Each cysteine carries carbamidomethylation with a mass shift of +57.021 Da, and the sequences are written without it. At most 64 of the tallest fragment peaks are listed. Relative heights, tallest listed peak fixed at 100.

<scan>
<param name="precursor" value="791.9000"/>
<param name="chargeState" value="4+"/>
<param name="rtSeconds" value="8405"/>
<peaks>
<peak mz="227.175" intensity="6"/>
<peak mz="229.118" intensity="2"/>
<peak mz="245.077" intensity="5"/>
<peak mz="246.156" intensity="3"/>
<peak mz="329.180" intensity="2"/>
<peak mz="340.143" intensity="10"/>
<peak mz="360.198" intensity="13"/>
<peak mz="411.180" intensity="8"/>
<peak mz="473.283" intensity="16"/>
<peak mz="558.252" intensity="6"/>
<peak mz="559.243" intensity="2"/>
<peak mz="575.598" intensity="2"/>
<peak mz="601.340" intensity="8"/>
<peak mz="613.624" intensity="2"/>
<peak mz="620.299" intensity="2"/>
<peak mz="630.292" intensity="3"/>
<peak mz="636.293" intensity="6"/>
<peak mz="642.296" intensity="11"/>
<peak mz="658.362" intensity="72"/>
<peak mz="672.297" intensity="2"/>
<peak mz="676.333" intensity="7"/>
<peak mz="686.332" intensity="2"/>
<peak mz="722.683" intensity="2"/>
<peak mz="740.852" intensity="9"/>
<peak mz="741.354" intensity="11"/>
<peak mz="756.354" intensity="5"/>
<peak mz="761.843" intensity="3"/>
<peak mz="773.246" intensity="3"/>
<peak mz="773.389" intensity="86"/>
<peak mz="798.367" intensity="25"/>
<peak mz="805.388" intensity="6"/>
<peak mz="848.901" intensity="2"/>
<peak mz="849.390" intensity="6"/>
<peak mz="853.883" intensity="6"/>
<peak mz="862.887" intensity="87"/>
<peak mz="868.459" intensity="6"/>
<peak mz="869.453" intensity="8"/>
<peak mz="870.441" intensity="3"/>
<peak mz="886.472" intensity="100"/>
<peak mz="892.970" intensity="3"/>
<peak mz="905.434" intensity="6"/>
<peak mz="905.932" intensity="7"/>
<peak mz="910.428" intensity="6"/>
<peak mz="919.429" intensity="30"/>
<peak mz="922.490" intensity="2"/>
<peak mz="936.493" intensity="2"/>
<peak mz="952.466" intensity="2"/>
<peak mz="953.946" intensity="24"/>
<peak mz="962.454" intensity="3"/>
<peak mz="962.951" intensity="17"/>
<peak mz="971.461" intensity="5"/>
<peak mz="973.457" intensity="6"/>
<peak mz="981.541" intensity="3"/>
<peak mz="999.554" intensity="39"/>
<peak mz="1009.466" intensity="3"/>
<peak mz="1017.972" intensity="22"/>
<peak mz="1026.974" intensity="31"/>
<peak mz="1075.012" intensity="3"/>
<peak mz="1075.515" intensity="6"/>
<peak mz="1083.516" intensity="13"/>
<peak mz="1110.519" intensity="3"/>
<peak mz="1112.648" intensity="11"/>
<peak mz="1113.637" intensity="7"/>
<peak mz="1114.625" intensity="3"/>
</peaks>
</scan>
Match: MAHAFNTTVHQLEDELSQLILDGQINAR (99%)
Mods: none | Monoisotopic mass: 3163.5720 Da | Error: -0.4 ppm | Intensity explained: 90% | Bonds covered: 21 of 27 | Protein match: PCI domain-containing protein (NEMVEDRAFT_v1g189928, A7SHI2) | Position in protein: 372-399 | Residues the ladder does not order: M1-H3, T7-V9, Q11-L12, A27-R28
What each peak is: 227.18 [int. LI] | 229.12 [int. LD] | 245.08 [int. ED] | 246.16 [y(2)] | 329.18 [int. LSQ] | 340.14 [b(3)] | 360.20 [y(3)] | 411.18 [b(4)] | 473.28 [y(4)] | 558.25 [b(5)] | 575.60 [b(15)^3+] | 601.34 [y(5)] | 642.30 [b(17)^3+] | 658.36 [y(6)] | 672.30 [b(6)] | 676.33 [b(12)^2+] | 722.68 [b(19)^3+] | 740.85 [b(13)^2+] | 741.35 [b(13)^2+ M+1] | 756.35 [y(7)-17] | 773.39 [y(7)] | 798.37 [b(14)^2+] | 853.88 [b(15)-18^2+] | 862.89 [b(15)^2+] | 868.46 [y(8)-18] | 869.45 [y(8)-17] | 886.47 [y(8)] | 910.43 [b(16)-18^2+] | 919.43 [b(16)^2+] | 953.95 [b(17)-18^2+] | 962.95 [b(17)^2+] | 973.46 [b(9)] | 981.54 [y(9)-18] | 999.55 [y(9)] | 1017.97 [b(18)-18^2+] | 1026.97 [b(18)^2+] | 1075.01 [b(19)-17^2+] | 1075.52 [b(19)-17^2+ M+1] | 1083.52 [b(19)^2+] | 1110.52 [b(10)] | 1112.65 [y(10)]

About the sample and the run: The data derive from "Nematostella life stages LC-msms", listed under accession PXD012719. The sample was prepared from Nematostella vectensis. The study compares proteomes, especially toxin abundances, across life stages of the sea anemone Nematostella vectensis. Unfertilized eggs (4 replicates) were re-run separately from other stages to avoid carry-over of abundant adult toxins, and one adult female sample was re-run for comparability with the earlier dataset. Digestion: trypsin. Note that the data were acquired on Q Exactive with HCD fragmentation.